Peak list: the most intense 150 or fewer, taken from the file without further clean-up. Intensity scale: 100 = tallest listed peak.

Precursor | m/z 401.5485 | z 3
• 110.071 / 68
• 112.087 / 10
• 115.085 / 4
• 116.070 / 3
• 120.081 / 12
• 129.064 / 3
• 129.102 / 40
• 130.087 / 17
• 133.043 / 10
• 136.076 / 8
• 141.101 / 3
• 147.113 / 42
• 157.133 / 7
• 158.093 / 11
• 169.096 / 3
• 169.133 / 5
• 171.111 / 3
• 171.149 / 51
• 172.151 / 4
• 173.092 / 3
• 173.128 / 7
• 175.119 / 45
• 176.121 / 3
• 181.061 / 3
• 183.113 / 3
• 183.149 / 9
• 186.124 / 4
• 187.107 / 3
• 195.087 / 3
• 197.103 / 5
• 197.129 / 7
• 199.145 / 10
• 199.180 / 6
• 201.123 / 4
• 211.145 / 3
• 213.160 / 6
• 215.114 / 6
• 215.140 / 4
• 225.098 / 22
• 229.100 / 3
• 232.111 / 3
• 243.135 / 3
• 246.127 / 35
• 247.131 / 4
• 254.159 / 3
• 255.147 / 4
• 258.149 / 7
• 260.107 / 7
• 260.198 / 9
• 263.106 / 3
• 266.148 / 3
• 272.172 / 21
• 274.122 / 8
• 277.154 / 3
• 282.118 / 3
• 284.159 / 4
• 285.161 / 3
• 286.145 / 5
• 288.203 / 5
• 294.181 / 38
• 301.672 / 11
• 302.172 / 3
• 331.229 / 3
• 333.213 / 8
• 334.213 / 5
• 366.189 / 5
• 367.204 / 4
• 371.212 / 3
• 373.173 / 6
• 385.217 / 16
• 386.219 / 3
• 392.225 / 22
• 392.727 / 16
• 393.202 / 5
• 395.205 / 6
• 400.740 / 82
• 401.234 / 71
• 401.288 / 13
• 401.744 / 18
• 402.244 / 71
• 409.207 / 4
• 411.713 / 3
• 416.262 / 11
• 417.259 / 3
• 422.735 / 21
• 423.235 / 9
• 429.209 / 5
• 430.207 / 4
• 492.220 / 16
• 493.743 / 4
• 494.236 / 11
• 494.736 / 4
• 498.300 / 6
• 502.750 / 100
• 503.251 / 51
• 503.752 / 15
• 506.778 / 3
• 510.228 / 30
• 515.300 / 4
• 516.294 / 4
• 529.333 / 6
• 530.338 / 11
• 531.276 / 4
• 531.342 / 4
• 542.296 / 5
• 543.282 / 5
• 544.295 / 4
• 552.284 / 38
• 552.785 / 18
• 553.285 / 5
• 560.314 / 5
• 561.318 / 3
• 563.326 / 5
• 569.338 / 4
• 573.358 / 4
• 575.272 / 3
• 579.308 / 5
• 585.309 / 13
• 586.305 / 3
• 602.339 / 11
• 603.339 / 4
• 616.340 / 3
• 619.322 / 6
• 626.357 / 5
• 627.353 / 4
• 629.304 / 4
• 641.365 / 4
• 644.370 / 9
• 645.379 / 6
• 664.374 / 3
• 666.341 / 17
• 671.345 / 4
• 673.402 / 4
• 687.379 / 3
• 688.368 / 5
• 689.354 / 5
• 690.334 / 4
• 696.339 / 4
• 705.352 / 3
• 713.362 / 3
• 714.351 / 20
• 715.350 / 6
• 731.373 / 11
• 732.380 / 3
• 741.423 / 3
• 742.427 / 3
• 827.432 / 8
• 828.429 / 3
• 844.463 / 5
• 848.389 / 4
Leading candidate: VVC[Carbamidomethyl]LESSRPR
Match confidence: confident
Mods: carbamidomethylation on C3
Elemental formula: C49H87N17O16S
Calculated monoisotopic mass: 1201.6237 Da
Error: -0.1 ppm
Explained intensity: 34%
From protein: LEM domain nuclear envelope protein 2 (LEMD2, A0AAA9S085)
Protein positions: 345-354
Species: Bos taurus
Explained peaks:
* 502.75 = y8²⁺
* 171.15 = a2
* 503.25 = y8²⁺ iso1
* 175.12 = y1
* 552.28 = y9²⁺
* 422.74 = y7²⁺
* 272.17 = y2
* 714.35 = y6-NH3
* 552.79 = y9²⁺ iso1
* 503.75 = y8²⁺ iso2
* 585.31 = y5-NH3
* 301.67 = y5²⁺
* 158.09 = y1-NH3
* 602.34 = y5
* 731.37 = y6
* 494.24 = y8-NH3²⁺
* 199.15 = b2
* 112.09 = imm(R-NH3)
* 133.04 = imm(C(cam))
* 423.24 = y7²⁺ iso1
* 827.43 = y7-NH3
* 715.35 = y6-NH3 iso1
* 553.29 = y9²⁺ iso2
* 366.19 = y6²⁺
* 844.46 = y7
* 543.28 = y9-H2O²⁺
* 493.74 = y8-H2O²⁺
* 603.34 = y5 iso1
* 494.74 = y8-NH3²⁺ iso1
* 515.30 = y4
* 172.15 = a2 iso1
* 255.15 = y2-NH3
* 732.38 = y6 iso1
* 713.36 = y6-H2O
* 302.17 = y5²⁺ iso1
* 828.43 = y7-NH3 iso1
* 176.12 = y1 iso1
* 254.16 = y2-H2O
Probably co-isolated: HSGIDFK/2 at m/z 402.20, with y1 147.11, b2 225.10, b3 282.12, y2 294.18, b4 395.21, y3 409.21, b5 510.23, y6 666.34

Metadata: The material is from Bos taurus. Sample details: strain: Holstein; material: rumen epithelium. Digestion protease: trypsin. Spectra were acquired by HCD fragmentation; the instrument was Q Exactive HF.